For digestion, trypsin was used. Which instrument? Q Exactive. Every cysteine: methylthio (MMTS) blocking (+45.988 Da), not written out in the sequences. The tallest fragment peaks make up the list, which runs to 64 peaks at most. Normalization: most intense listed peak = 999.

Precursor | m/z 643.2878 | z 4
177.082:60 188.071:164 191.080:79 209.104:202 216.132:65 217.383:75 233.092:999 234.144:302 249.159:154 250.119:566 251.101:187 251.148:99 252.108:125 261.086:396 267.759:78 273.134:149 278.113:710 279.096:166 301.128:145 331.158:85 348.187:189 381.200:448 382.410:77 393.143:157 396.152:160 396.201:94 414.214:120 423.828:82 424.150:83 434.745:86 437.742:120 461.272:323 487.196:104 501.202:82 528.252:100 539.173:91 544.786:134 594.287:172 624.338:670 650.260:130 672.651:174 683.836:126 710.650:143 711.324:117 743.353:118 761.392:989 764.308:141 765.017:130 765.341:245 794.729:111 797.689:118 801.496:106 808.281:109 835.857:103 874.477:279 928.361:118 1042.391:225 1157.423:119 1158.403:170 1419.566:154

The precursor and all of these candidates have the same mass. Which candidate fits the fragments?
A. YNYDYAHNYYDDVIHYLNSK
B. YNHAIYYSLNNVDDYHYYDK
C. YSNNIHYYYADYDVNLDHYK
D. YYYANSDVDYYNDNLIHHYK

YNYDYAHNYYDDVIHYLNSK, labeled A.

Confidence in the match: 99%
Matched peaks: 209.104 -> int. AH, 216.132 -> y2-H2O, 234.144 -> y2, 250.119 -> a2, 251.101 -> int. YD-CO, 251.148 -> int. IH, 252.108 -> int. HN, 261.086 -> b2-NH3, 273.134 -> int. HY-CO, 278.113 -> b2, 279.096 -> int. YD, 301.128 -> int. HY, 331.158 -> y3-NH3, 348.187 -> y3, 381.200 -> y6++, 393.143 -> int. NYD, 414.214 -> int. IHY, 424.150 -> b3-NH3, 437.742 -> y7++, 461.272 -> y4, 487.196 -> int. DYAH, 539.173 -> b4-NH3, 544.786 -> y9++, 594.287 -> y14+++, 624.338 -> y5, 683.836 -> y11++, 710.650 -> y17+++, 761.392 -> y6, 765.017 -> y18+++, 874.477 -> y7